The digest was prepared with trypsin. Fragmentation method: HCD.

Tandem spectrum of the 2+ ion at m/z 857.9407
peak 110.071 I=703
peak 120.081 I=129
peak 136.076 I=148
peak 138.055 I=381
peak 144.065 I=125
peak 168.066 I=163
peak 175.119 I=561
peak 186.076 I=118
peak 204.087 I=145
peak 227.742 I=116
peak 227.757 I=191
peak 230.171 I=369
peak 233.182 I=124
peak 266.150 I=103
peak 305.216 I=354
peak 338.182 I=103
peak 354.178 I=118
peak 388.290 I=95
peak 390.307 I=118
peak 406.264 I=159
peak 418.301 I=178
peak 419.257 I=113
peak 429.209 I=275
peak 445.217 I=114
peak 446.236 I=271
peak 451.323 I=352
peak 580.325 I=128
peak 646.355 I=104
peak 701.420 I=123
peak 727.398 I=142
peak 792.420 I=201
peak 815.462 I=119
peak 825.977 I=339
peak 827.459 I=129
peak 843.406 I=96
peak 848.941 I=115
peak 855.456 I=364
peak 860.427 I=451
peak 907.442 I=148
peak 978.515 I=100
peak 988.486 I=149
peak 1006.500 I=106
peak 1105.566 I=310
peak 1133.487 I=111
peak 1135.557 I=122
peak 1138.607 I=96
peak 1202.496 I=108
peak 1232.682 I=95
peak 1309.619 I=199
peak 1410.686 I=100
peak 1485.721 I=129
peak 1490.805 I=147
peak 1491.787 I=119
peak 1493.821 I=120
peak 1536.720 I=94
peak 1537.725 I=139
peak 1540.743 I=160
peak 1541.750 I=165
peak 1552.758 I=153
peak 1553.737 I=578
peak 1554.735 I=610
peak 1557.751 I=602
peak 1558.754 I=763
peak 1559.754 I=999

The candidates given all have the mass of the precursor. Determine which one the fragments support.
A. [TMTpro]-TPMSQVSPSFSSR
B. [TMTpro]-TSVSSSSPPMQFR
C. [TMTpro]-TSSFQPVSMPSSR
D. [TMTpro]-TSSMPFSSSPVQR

The answer is C. Matched b and y fragment ions: 4 for A, 4 for B, 12 for C and 6 for D.

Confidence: 0.99
Identified fragments:
mz,ion
175.119,y1
446.236,y4
860.427,y8
988.486,y9
1135.557,y10
1309.619,y12
406.264,b1
580.325,b3
727.398,b4
855.456,b5
1138.607,b8
1540.743,b12
429.209,y4-NH3
843.406,y8-NH3
827.459,a5
848.941,prec-H2O++
120.081,F immonium
305.216,cleaved tag
1541.750,b12 isotope